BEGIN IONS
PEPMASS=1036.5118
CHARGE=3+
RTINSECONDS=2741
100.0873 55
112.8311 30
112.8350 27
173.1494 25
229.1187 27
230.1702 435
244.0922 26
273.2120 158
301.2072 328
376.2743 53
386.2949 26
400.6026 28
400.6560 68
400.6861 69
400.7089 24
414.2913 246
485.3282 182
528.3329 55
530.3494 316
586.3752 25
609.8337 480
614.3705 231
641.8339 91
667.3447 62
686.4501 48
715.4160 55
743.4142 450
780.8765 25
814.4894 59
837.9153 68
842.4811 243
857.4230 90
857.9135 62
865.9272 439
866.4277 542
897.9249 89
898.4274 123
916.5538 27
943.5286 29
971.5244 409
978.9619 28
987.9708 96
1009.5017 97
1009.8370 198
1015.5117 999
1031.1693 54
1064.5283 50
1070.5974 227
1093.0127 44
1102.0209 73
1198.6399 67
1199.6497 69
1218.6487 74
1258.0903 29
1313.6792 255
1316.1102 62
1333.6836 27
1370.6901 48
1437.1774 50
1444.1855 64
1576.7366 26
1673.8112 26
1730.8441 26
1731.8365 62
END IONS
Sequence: [TMT6plex]-ALAEEVEVQDGPNEDGNMFM[Oxidation]RPGK[TMT6plex]
Estimated probability: 55%
Next best: [TMT6plex]-ALAEEVEVQDGPNEDGNM[Oxidation]FMRPGK[TMT6plex] 45%
These differ only in where the modification sits.
Protein: Cytochrome c-1 (Cyc1, D3ZFQ8) | Species: Rattus norvegicus
Peak annotations, taking the likeliest candidate:
229.1187 int(EV)
230.1702 intact tag
244.0922 int(QD)
273.2120 a1
301.2072 b1
376.2743 y1
386.2949 a2
414.2913 b2
485.3282 b3
530.3494 y3
586.3752 a4
609.8337 y9-CH4SO++
614.3705 b4
641.8339 y9++
686.4501 y4
715.4160 a5
743.4142 b5
814.4894 a6
842.4811 b6
865.9272 y14-CH4SO++
866.4277 y14-CH4SO++ 13C
897.9249 y14++
898.4274 y14++ 13C
916.5538 y6-CH4SO
943.5286 a7
971.5244 b7
1070.5974 b8
1198.6399 b9
1199.6497 b9 13C
1313.6792 b10
1333.6836 y10-CH4SO
1370.6901 b11
1730.8441 y14-CH4SO

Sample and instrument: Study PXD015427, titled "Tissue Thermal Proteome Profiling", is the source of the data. Origin (species): Rattus norvegicus. The enzyme used for digestion was trypsin. Instrument: Q Exactive (fragmentation by HCD).